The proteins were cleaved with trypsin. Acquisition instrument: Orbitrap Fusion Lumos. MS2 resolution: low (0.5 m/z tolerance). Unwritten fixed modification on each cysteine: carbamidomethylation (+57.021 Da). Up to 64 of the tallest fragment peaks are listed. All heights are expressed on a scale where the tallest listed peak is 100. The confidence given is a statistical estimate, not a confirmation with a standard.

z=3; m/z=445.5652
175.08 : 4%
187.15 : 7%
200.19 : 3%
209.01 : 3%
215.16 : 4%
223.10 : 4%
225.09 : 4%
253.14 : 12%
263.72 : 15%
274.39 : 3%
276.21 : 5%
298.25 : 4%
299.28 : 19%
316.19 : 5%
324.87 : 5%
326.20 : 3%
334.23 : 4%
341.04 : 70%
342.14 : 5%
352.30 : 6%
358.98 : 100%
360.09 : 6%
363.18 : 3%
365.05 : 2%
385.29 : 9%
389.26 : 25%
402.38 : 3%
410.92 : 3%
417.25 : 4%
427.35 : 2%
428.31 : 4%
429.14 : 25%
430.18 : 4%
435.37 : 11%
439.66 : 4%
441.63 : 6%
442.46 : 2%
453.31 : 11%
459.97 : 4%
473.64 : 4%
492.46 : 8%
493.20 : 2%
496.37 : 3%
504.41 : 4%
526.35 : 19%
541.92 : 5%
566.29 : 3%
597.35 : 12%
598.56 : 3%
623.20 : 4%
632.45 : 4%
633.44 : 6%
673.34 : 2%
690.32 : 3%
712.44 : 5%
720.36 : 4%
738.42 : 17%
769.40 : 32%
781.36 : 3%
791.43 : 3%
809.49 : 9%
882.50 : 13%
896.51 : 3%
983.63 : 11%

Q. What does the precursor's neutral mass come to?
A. 1333.674 Da. Working: subtract the proton mass 1.00728 from the m/z, then multiply by 3.

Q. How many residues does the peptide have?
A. A total of 12 residues.

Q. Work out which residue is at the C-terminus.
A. Arginine (R).

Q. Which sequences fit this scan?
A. HDVTLGDAHLTR
Certainty: 99%

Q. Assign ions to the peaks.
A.
- 175.08: y1
- 276.21: y2
- 389.26: y3
- 526.35: y4
- 263.72: y4^2+
- 597.35: y5
- 299.28: y5^2+
- 712.44: y6
- 769.40: y7
- 385.29: y7^2+
- 882.50: y8
- 983.63: y9
- 492.46: y9^2+
- 541.92: y10^2+
- 253.14: b2
- 352.30: b3
- 453.31: b4
- 566.29: b5
- 738.42: b7
- 809.49: b8
- 334.23: b3-H2O
- 720.36: b7-H2O
- 791.43: b8-H2O

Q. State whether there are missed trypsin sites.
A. No.

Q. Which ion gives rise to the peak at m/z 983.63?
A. The ion y9 accounts for m/z 983.63: the last 9 residues (TLGDAHLTR), charge 1+.

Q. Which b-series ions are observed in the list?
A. b2, b3, b4, b5, b7 and b8.

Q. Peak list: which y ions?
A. y1, y2, y3, y4, y5, y6, y7, y8, y9 and y10.